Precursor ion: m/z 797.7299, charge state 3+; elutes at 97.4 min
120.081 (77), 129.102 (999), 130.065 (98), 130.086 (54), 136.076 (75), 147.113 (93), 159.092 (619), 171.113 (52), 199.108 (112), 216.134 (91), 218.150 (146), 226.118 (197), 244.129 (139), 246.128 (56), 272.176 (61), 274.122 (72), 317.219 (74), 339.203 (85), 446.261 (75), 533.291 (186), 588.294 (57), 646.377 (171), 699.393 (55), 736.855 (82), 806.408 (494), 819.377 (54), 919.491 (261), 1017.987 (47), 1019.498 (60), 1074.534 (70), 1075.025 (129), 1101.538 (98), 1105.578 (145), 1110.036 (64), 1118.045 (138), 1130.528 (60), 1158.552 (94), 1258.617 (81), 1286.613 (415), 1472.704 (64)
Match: (+57.02)-VSLWREGTDGQWLC(+57.02)ISEVAK - more likely than not
Matched peaks: 129.10: a1 | 130.09: y1-NH3 | 147.11: y1 | 159.09: W immonium | 171.11: internal-VA | 216.13: a2 | 218.15: y2 | 226.12: b2-H2O | 244.13: b2 | 246.13: internal-LC(+57.02)-CO | 274.12: internal-LC(+57.02) | 317.22: y3 | 339.20: b3-H2O | 446.26: y4 | 533.29: y5 | 646.38: y6 | 699.39: b5 | 736.86: b12^2+ | 806.41: y7 | 919.49: y8 | 1017.99: y17^2+ | 1074.53: y18^2+ | 1101.54: b9 | 1105.58: y9 | 1118.05: y19^2+ | 1158.55: b10 | 1258.62: a11 | 1286.61: b11 | 1472.70: b12

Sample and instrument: The sample was prepared from Trichoplusia ni. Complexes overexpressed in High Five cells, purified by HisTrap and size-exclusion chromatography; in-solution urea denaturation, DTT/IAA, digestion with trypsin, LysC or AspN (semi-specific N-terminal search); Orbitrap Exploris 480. Recorded for this sample: strain: High Five cells; material: purified recombinant human UBR4/KCMF1/CALM1 complex with copurified insect proteins; extract: HisTrap affinity and size-exclusion purification. Enzymatic digestion was performed using trypsin. The spectra come from Orbitrap Exploris 480, and fragmentation was by HCD.